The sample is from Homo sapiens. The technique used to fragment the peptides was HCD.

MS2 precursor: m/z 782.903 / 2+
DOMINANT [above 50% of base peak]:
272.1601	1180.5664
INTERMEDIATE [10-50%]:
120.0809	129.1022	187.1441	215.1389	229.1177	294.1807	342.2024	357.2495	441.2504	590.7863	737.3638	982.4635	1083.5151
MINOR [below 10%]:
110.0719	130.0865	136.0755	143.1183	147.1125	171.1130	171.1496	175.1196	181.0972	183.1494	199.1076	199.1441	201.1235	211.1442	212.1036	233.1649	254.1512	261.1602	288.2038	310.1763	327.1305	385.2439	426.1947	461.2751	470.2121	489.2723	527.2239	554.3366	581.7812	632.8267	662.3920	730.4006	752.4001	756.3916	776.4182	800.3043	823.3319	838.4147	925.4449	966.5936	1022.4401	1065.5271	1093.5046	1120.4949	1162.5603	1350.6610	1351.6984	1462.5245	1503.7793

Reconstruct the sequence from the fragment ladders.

The precursor, m/z 782.903 with charge state 2+, has neutral mass 1563.791 Da.

y ladder, starting at 19.018 for water plus a proton, read from the C-terminus:
y1 147.1125: +128.0947 = K
y2 310.1763: +163.0638 = Y
y4 527.2239: +217.0476 = a gap that may be C(+57.02) + G (this step gives no order)
y6 737.3638: +210.1399 = a gap that may be L/I + P (this step gives no order)
y7 838.4147: +101.0509 = T
y8 925.4449: +87.0302 = S
y9 982.4635: +57.0186 = G
y10 1083.5151: +101.0516 = T
y11 1180.5664: +97.0513 = P
y13 1350.6610: +170.0946 = a gap that may be A + V, or G + L/I (this step gives no order)
Step from the last y ion to MH+: 214.14 = a gap that may be L/I + T (this step gives no order)

b fragments, read from the N-terminus, starting with one proton (1.007):
b2 215.1389: +214.1316 = a gap that may be L/I + T (this step gives no order)
b3 272.1601: +57.0212 = G
b4 385.2439: +113.0838 = L/I

Together the steps give <gap 214.1316>GLPTGST<gap 210.1399><gap 217.0476>YK, with each open stretch written as its mass. I and L are not distinguished.

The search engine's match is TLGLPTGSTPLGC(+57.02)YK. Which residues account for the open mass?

- TL: calculated 214.132, observed 214.1316
- PL: calculated 210.137, observed 210.1399
- GC(+57.02): calculated 217.052, observed 217.0476
Peptide mass: 1563.797 Da (calculated).

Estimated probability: 99%
Assigned peaks: 129.1022 y1-H2O; 130.0865 y1-NH3; 136.0755 immonium Y; 143.1183 LG-CO internal; 147.1125 y1; 171.1130 LG internal; 181.0972 PT-H2O internal; 183.1494 LP-CO internal; 187.1441 a2; 199.1076 PT internal; 211.1442 LP internal; 215.1389 b2; 254.1512 b3-H2O; 272.1601 b3; 310.1763 y2; 357.2495 a4; 385.2439 b4; 527.2239 y4; 581.7812 y11-H2O++; 590.7863 y11++; 737.3638 y6; 838.4147 y7; 925.4449 y8; 982.4635 y9; 1083.5151 y10; 1162.5603 y11-H2O; 1180.5664 y11; 1350.6610 y13